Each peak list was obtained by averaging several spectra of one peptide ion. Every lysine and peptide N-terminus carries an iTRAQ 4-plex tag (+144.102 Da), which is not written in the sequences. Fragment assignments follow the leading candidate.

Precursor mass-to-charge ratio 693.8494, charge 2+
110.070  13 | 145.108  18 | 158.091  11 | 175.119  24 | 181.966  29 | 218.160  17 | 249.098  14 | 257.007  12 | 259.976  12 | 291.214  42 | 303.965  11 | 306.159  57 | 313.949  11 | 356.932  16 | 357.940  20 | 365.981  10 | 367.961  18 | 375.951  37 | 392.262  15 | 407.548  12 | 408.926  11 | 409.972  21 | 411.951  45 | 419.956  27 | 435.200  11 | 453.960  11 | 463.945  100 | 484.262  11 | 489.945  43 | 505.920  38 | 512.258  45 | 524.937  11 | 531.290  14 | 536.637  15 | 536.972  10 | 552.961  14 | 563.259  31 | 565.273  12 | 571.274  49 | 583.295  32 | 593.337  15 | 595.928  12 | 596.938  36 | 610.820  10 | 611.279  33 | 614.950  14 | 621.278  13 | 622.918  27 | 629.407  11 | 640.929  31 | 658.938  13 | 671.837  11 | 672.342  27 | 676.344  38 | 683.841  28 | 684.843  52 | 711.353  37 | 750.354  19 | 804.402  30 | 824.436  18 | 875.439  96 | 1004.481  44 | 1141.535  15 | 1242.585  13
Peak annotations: y1 = 175.119, y2 = 306.159, y3 = 435.200, y4 = 563.259, y5 = 676.344, y6 = 804.402, y7 = 875.439, y8 = 1004.481, y9 = 1141.535, y9^2+ = 571.274, b3 = 512.258, b4 = 583.295, b5 = 711.353, b6 = 824.436, y1-17 = 158.091, a1 = 218.160, a3 = 484.262, p-18^2+ = 684.843, immonium H = 110.070, intact tag = 145.108
Putative peptide: THEAQIQEMR, probability 99%
Mods: only the fixed ones
Chemical formula: C54[13C]3H95N18[15N]O19S
Calculated monoisotopic mass: 1385.6843 Da
Matched intensity: 41%
Backbone bonds with an ion: 9 of 9

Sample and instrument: The sample was obtained from Plasmodium falciparum. Peptides were fragmented with HCD.